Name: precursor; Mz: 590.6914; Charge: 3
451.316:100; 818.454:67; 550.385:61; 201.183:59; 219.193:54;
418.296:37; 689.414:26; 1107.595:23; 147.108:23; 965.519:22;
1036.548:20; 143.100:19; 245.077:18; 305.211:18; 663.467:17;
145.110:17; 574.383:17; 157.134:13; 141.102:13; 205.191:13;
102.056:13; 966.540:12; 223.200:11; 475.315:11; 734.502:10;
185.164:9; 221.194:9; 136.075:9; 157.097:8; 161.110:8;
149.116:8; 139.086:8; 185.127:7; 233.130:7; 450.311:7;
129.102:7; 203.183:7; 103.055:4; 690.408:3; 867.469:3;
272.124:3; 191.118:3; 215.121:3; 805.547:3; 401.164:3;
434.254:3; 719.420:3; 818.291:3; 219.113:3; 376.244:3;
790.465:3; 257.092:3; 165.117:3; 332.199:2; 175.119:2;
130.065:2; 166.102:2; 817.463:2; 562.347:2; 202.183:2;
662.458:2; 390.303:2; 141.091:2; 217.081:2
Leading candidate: [iTRAQ8plex]-IGVDEFAALVK[iTRAQ8plex], probability 99%
Mods: an iTRAQ 8-plex tag on the N-terminus and an iTRAQ 8-plex tag on K11
Chemical formula: C68[13C]14H136N18[15N]2O22
Calculated monoisotopic mass: 1769.0548 Da
Mass error: -1.4 ppm
Matched intensity: 60%
Cleavages seen: 10 of 10
Order taken from the database: none
Annotation: 451.316 (y1 +K[iTRAQ8plex]), 550.385 (y2 +V), 663.467 (y3 +L), 734.502 (y4 +A), 805.547 (y5 +A), 418.296 (b1 +[iTRAQ8plex]-I), 475.315 (b2 +G), 574.383 (b3 +V), 689.414 (b4 +D), 818.454 (b5 +E), 965.519 (b6 +F), 1036.548 (b7 +A), 1107.595 (b8 +A), 390.303 (a1), 129.102 (internal GV-CO), 157.097 (internal GV), 157.134 (internal AL-CO), 185.127 (internal AL), 191.118 (internal FA-CO), 217.081 (internal DE-CO), 219.113 (internal FA), 245.077 (internal DE), 272.124 (internal GVD), 401.164 (internal GVDE), 102.056 (Imm-E), 305.211 (cleaved tag)

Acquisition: organism=Acanthochromis polyacanthus. Recorded for this sample: material: whole brain; time: juvenile, 5 weeks old; extract: protein, tryptic peptides, SCX fractionated; mixed channels: control and elevated CO2 (short-term, long-term, inter-generational) for sensitive and tolerant parental phenotypes. The digesting enzyme was trypsin. Instrument used: Q Exactive HF.